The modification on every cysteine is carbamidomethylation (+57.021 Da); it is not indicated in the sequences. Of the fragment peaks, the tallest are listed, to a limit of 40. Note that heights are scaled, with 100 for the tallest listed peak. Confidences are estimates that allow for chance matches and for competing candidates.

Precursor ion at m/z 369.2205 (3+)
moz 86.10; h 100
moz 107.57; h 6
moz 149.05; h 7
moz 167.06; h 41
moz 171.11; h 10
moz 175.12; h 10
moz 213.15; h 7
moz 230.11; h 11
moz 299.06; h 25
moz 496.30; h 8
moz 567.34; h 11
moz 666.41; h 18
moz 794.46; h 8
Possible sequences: {"IPTQVAHIAR": 0.99}
Modified residues: none; Mass error: -0.6 ppm; Matched intensity: 67%; Backbone bonds with an ion: 5 of 9; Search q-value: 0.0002; Protein: Bifunctional DNA-formamidopyrimidine glycosylase/DNA-(Apurinic or apyrimidinic site) lyase (mutM, A0ACD4B1P3); Precursor neutral mass: 1104.640 Da; Residues whose order the peaks leave open: I1-T3, H7-A9
Fragment ions:
m/z 175.12: y1
m/z 496.30: y4
m/z 567.34: y5
m/z 666.41: y6
m/z 794.46: y7
m/z 171.11: int. VA
m/z 230.11: int. TQ
m/z 86.10: imm. L/I

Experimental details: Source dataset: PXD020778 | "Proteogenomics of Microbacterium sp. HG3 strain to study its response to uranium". Species of origin: Microbacterium sp. Protease for the digest: trypsin. Recorded on Q Exactive HF.